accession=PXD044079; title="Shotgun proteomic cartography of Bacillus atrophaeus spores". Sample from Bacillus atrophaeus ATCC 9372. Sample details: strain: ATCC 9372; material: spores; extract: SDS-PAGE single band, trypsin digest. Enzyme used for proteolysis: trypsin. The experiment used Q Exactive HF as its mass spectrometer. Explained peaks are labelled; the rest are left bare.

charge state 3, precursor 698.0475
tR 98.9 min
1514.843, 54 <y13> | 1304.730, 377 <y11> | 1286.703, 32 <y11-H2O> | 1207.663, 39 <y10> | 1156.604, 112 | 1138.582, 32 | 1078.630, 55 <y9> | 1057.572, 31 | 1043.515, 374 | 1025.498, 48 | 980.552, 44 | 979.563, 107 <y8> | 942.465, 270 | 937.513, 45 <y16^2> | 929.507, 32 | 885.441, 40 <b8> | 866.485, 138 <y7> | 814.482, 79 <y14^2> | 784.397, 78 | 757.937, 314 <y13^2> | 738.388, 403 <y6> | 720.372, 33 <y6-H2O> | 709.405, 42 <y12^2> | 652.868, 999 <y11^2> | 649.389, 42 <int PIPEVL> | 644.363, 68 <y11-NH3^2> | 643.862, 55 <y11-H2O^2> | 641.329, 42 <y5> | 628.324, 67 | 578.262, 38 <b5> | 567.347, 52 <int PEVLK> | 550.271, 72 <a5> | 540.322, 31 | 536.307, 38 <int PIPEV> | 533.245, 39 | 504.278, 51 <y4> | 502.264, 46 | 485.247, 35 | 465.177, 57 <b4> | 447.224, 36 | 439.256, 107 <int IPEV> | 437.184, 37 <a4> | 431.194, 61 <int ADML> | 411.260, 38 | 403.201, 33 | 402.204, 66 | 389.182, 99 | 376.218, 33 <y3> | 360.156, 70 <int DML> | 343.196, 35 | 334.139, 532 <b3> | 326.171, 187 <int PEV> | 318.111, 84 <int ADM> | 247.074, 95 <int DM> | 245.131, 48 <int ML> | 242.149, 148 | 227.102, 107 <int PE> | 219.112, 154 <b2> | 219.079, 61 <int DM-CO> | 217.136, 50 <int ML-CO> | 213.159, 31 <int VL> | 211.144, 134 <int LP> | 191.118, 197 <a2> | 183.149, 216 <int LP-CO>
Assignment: FADMLPIPEVLKPHQQTK (99%)
PTMs: none
Elemental formula: C96H154N24O26S
Error: +0.9 ppm
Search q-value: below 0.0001
Taxon: Bacillus atrophaeus